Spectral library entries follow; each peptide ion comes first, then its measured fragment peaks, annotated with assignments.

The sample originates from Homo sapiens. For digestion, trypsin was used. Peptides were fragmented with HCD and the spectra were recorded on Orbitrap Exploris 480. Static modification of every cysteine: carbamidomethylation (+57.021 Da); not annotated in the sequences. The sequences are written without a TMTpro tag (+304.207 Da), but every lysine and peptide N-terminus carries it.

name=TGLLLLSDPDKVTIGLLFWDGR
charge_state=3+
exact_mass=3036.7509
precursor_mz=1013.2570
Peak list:
120.0804  34% imm F
136.0755  17%
138.0547  66%
168.0652  19%
175.1187  28% y1
186.0757  11%
204.0867  26%
230.1698  32%
232.1400  83% y2
233.1803  19%
274.0917  13%
277.2237  20%
305.2139  26% cleaved tag
323.2243  99%
366.1387  12%
406.2616  11% b1
451.3192  28%
548.3711  18% a3
576.3655  42% b3
680.3154  17% y5
689.4502  56% b4
801.5167  13%
802.5337  58% b5
855.0051  39% y12 2+
914.5987  17%
915.6196  25% b6
931.5664  13%
961.0450  100% y14 2+
963.5012  29% y8
1002.6520  12% b7
1066.6432  13% b15 2+
1076.5868  15% y9
1117.6768  73% b8
1177.6331  29% y10
1276.7015  15% y11
1329.7500  11% b10
1439.3126  21%
1441.8237  20%
1760.9475  16%
1765.9658  12%
How sure: very strong

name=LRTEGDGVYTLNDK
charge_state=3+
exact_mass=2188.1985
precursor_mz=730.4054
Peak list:
136.0755  15% imm Y
175.1186  5%
213.0865  5%
230.1699  5%
302.1340  12%
305.2140  6% cleaved tag
337.2009  5%
451.3192  15% y1
458.2733  6%
488.7717  17% b6 2+
525.8073  8%
539.8050  7%
552.8194  9%
566.3464  9% y2
566.8165  8% b8 2+
645.8444  17%
648.3481  11% b9 2+
654.8496  6%
680.3884  17% y3
689.8663  15% b10-H2O 2+
690.3680  100%
698.8713  10% b10 2+
793.4717  7% y4
869.9492  5% b13 2+
894.5222  5% y5
915.5399  4%
976.5353  9% b6
1014.5340  5%
1015.0366  10%
1017.5413  5%
1050.6082  6%
1078.6018  6%
1104.6327  8% a8
1132.6355  5% b8
1219.5925  8%
1221.6036  14%
1223.6073  6%
1267.6947  4% a9
1295.6907  4% b9
1396.7380  4% b10
How sure: very strong

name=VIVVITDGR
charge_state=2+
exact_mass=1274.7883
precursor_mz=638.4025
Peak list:
110.0710  10%
120.0805  8%
158.0921  8% y1-NH3
175.1186  14% y1
213.1594  4% int IV
215.1134  6% y2-NH3
230.1696  9%
232.1399  100% y2
233.1797  4%
305.2137  22% cleaved tag
312.2274  3% int IVV
323.2244  24%
347.1667  3% y3
376.2871  9% a1
404.2819  25% b1
420.2768  16%
431.1874  4% y4-NH3
448.2132  3% y4
451.3188  12%
517.3655  18% b2
561.2979  4% y5
564.4036  5%
616.4336  23% b3
660.3658  5% y6
715.5023  23% b4
759.4343  8% y7
828.5844  6% b5
872.5176  15% y8
971.5856  4%
1044.6639  7% b7
1046.6295  8%
1101.6498  5%
1102.6500  5%
1114.6572  18%
1115.6581  26%
1118.6696  37%
1119.6702  60%
1121.6749  54%
1146.6659  3%
1147.6656  3%
How sure: very strong